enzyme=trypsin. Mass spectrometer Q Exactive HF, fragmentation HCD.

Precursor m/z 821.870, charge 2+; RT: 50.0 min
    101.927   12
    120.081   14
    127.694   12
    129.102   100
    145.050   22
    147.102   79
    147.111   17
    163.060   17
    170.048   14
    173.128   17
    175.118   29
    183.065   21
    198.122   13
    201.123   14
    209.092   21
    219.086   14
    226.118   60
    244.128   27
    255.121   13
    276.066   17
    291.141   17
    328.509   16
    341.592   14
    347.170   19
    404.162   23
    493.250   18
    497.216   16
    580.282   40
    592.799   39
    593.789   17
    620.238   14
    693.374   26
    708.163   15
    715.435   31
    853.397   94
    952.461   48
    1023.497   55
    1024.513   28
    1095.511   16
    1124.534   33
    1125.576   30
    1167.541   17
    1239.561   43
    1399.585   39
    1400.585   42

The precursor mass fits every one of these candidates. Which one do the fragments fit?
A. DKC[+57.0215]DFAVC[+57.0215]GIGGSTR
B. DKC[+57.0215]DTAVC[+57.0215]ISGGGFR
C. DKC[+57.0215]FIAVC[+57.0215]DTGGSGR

(B)
b and y ions with a match: 6 for A, 13 for B and 5 for C.

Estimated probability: 0.99
Matched peaks: [(120.081, "F immonium"), (173.128, "internal IS-CO"), (175.118, "y1+"), (201.123, "internal IS"), (226.118, "b2-H2O+"), (244.128, "b2+"), (276.066, "internal C[+57.0215]D"), (404.162, "b3+"), (493.250, "y5+"), (580.282, "y6+"), (620.238, "b5+"), (693.374, "y7+"), (853.397, "y8+"), (952.461, "y9+"), (1023.497, "y10+"), (1124.534, "y11+"), (1239.561, "y12+"), (1399.585, "y13+"), (1400.585, "y13+ 13C")]